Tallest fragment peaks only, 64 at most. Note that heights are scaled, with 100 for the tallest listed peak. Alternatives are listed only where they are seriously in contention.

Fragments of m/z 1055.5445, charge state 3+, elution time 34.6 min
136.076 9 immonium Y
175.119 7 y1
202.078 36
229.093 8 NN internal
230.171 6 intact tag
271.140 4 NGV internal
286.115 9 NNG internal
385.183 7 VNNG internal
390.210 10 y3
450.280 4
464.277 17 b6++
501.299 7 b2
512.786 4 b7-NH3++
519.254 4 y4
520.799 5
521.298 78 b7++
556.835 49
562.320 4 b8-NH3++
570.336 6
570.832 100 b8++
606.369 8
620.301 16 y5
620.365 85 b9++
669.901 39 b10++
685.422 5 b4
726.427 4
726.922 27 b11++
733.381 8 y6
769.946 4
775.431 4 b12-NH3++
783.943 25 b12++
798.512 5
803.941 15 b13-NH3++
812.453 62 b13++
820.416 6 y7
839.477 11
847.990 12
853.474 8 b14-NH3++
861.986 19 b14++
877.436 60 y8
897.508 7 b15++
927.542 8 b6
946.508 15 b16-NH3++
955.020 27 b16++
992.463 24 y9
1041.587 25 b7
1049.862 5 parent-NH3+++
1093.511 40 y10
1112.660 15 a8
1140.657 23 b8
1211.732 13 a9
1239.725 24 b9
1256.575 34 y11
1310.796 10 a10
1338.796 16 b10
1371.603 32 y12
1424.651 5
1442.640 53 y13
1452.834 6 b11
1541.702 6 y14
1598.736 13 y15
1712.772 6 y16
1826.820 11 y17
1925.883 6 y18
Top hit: (tmt)-RDALLENVVVNNGVADYTDGSITENTR
How sure: 90%
Competing matches: n/a
Molecular formula: C130[13C]4H219N38[15N]O49 | Monoisotopic mass: 3163.5948 Da | Precursor error: +5.3 ppm | From protein: Phosphoenolpyruvate carboxykinase (ATP) (pckA, A0A411DR61) | Residues: 301-327 | Residues the ladder does not order: R1-D2, A3-L4, L5-E6, N25-T26

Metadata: Sample species: Chryseobacterium sp. P567. Experimental condition: strain: WX1; material: cells; time: 24 h; medium: doxycycline degradation medium. Digestion: trypsin. The peptide ions were fragmented by HCD; the mass spectrometer was Orbitrap Exploris 480.